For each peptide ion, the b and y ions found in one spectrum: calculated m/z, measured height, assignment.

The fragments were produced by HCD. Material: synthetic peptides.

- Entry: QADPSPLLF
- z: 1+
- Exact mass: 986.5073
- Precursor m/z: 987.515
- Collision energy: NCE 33
1) 279.170 290 (y2)
2) 315.130 290 (b3)
3) 412.183 80 (b4)
4) 489.307 999 (y4)
5) 499.215 210 (b5)
6) 673.392 370 (y6)
7) 709.352 250 (b7)
8) 822.436 190 (b8)

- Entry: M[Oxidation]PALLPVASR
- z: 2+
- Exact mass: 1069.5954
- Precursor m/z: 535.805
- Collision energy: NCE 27
1) 175.119 20 (y1)
2) 245.095 270 (b2)
3) 262.151 10 (y2)
4) 265.158 80 (y5^2+)
5) 316.133 210 (b3)
6) 333.188 10 (y3)
7) 429.217 220 (b4)
8) 432.257 10 (y4)
9) 462.287 100 (y9^2+)
10) 529.309 999 (y5)
11) 542.301 170 (b5)
12) 642.393 420 (y6)
13) 755.477 440 (y7)
14) 826.515 270 (y8)
15) 923.567 110 (y9)

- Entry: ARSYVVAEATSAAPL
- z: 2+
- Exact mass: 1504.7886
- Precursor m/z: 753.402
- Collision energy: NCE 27
1) 229.155 999 (y2)
2) 300.192 80 (y3)
3) 438.732 50 (b8^2+)
4) 474.251 80 (b9^2+)
5) 524.775 50 (b10^2+)
6) 577.309 20 (b5)
7) 603.809 10 (b12^2+)
8) 639.328 10 (b13^2+)
9) 676.378 40 (b6)
10) 747.415 30 (b7)
11) 876.457 60 (b8)
12) 947.495 40 (b9)
13) 1048.542 20 (b10)
14) 1135.574 20 (b11)
15) 1206.611 100 (b12)
16) 1277.648 719 (b13)
17) 1278.658 280 (y13)

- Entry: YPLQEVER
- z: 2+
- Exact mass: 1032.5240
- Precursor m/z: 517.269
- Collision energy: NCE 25
1) 175.119 40 (y1)
2) 261.123 150 (b2)
3) 304.162 20 (y2)
4) 374.207 40 (b3)
5) 387.211 80 (y6^2+)
6) 403.230 40 (y3)
7) 435.738 999 (y7^2+)
8) 502.266 50 (b4)
9) 532.273 100 (y4)
10) 631.309 20 (b5)
11) 660.331 270 (y5)
12) 773.415 350 (y6)
13) 859.420 40 (b7)
14) 870.468 170 (y7)